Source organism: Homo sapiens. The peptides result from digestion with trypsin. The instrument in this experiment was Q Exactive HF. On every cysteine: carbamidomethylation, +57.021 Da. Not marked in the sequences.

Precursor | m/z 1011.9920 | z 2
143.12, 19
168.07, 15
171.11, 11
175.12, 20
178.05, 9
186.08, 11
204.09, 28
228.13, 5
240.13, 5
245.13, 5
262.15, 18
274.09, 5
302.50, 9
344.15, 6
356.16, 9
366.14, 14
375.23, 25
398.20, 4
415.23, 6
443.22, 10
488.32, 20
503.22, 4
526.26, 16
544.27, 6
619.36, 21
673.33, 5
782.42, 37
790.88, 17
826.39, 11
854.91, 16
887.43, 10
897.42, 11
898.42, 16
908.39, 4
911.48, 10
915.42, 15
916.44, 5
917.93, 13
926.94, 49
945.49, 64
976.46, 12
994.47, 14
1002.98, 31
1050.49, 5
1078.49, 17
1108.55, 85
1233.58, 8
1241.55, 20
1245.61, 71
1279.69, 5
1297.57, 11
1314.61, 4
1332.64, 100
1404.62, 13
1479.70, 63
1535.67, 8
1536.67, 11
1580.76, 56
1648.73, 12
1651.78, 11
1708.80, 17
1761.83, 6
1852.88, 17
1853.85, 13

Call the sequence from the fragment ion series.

The precursor m/z of 1011.9920 at charge 2+ translates to a neutral mass of 2021.969 Da.

The y ladder begins at 19.018 (water plus a proton) and is read from the C-terminus:
y1 175.12: +156.10 = R
y2 262.15: +87.03 = S
y3 375.23: +113.08 = L/I
y4 488.32: +113.09 = L/I
y5 619.36: +131.04 = M
y6 782.42: +163.06 = Y
y7 945.49: +163.07 = Y
y8 1108.55: +163.06 = Y
y9 1245.61: +137.06 = H
y10 1332.64: +87.03 = S
y11 1479.70: +147.06 = F
y12 1580.76: +101.06 = T
y13 1651.78: +71.02 = A
y14 1708.80: +57.02 = G
Last y -> MH+ (whole peptide): 314.18 = possibly K + W

The b ions, taken from the N-terminus, build up from a proton (1.007):
b2 171.11: +170.10 = possibly A + V, or G + L/I
b3 228.13: +57.02 = G
b? 443.22: +215.09 = possibly N + T, or Q + S
b? 544.27: +101.05 = T
b? 915.42: +371.15 = a gap (residues unknown)
b? 1078.49: +163.07 = Y
b? 1241.55: +163.06 = Y
b? 1404.62: +163.07 = Y
b? 1535.67: +131.05 = M
b? 1761.83: +226.16 = perhaps L/I + L/I
What remains between the final b ion and the whole peptide (MH+, less water)? 243.14 = possibly D + K, or R + S

Across the two ladders, b 228.13 to the complement of y 1708.80: 87.05 = S

Result: [170.10]GSGATFSHYYYMLLSR, incomplete where a mass is shown. Each L may be isoleucine.

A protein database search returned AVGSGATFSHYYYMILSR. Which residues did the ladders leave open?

The gap of 170.10 is AV, calculated 170.106.
Peptide mass: 2021.967 Da (calculated).

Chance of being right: 99%
Ion assignments: 175.12: y1; 262.15: y2; 375.23: y3; 488.32: y4; 619.36: y5; 782.42: y6; 945.49: y7; 1108.55: y8; 1245.61: y9; 1332.64: y10; 1479.70: y11; 1580.76: y12; 790.88: y12²⁺; 1651.78: y13; 826.39: y13²⁺; 1708.80: y14; 854.91: y14²⁺; 898.42: y15²⁺; 1852.88: y16; 926.94: y16²⁺; 976.46: y17²⁺; 171.11: b2; 228.13: b3; 443.22: b6; 544.27: b7; 915.42: b10; 1078.49: b11; 1241.55: b12; 1404.62: b13; 1535.67: b14; 1648.73: b15; 1761.83: b16; 245.13: y2-NH3; 1314.61: y10-H2O; 917.93: y16-H2O²⁺; 526.26: b7-H2O; 673.33: b8-H2O; 897.42: b10-H2O; 143.12: a2; 415.23: a6; 887.43: a10; 1002.98: prec-H2O²⁺; 1536.67: b14 13C